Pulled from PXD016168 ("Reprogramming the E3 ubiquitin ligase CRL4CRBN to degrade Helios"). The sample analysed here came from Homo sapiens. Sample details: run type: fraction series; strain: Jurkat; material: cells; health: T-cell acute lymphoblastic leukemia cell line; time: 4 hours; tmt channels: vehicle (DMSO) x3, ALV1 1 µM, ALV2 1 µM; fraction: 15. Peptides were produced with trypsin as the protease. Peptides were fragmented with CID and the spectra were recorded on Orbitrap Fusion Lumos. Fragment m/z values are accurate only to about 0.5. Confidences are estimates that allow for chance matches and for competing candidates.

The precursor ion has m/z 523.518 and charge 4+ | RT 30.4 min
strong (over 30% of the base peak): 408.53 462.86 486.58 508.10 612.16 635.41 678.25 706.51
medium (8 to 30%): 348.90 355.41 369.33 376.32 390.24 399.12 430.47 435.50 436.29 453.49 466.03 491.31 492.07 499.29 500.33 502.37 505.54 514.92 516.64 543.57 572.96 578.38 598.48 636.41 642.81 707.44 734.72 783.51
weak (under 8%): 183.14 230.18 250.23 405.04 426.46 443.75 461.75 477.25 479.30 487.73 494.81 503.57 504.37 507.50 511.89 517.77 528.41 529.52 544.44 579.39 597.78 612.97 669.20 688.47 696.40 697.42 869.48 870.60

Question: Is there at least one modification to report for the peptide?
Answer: Affirmative: a TMT 6/10/11-plex tag on the N-terminus, carbamidomethylation on C1 and a TMT 6/10/11-plex tag on K14.

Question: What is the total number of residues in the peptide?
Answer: 14 residues long.

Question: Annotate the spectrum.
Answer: 369.33 b4++, 376.32 y1, 390.24 b1, 408.53 b8+++, 435.50 y6++, 461.75 b6++, 462.86 b9+++, 486.58 b10+++, 491.31 y2, 494.81 y7-H2O++, 499.29 a2, 505.54 b11+++, 543.57 b7++, 572.96 b13+++, 578.38 y3, 579.39 y3 isotope, 612.16 b8++, 635.41 y4, 636.41 y4 isotope, 642.81 y9++, 678.25 y10++, 688.47 y5-H2O, 706.51 y5, 707.44 y5 isotope, 734.72 y11++, 869.48 y6, 870.60 y6 isotope

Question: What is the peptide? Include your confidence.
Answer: (tmt)-C(cam)HPLANYHYAGSDK(tmt) [very high, 99%]

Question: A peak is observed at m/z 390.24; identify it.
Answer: That peak, m/z 390.24, is b1: the first residue (C), charge 1+.

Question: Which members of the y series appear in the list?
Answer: y1, y2, y3, y4, y5, y6, y9, y10 and y11.

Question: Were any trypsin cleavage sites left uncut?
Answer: Zero.

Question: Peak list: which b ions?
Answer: b1, b4, b6, b7, b8, b9, b10, b11 and b13.